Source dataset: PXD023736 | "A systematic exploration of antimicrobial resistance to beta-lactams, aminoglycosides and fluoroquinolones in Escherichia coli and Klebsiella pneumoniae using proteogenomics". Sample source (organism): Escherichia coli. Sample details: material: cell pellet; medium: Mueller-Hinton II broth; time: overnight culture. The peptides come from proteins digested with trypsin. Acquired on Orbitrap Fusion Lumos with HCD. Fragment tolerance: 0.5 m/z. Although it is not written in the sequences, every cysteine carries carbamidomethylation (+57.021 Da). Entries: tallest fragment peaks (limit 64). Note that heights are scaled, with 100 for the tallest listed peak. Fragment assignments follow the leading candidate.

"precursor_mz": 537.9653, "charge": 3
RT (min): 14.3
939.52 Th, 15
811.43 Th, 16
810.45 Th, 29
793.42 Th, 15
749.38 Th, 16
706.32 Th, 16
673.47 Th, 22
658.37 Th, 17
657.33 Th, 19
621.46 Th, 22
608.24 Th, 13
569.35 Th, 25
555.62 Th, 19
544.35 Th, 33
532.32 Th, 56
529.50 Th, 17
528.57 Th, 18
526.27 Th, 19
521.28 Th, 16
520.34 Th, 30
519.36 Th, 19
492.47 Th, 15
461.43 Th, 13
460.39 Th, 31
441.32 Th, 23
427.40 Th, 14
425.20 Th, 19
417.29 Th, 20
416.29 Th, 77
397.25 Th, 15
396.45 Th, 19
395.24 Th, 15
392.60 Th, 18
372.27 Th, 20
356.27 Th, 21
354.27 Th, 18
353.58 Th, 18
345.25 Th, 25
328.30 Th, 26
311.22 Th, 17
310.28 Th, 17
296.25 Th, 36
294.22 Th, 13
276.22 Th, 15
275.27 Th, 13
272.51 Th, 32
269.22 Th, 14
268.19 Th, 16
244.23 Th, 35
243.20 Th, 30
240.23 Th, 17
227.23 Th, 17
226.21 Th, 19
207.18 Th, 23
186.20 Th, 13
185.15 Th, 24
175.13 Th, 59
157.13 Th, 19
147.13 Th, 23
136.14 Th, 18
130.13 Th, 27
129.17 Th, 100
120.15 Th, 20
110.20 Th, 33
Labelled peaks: 175.13: y1 +R, 345.25: y3 +GL, 416.29: y4 +A, 544.35: y5 +K, 673.47: y6 +E, 810.45: b7, 939.52: b8 +E, 157.13: y1-18, 532.32: precursor-18^3, 417.29: y4 iso1, 811.43: b7 iso1
Best candidate: QIRPLSDEEKAGLR (firm)
PTMs: none | Molecular formula: C68H118N22O23 | Precursor mass error: +0.0 ppm | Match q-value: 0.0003 | Source protein: Protein YrdA (yrdA, P0A9W9) | Location: 149-162 | Protein's organism: Escherichia coli | Neutral mass: 1610.874 Da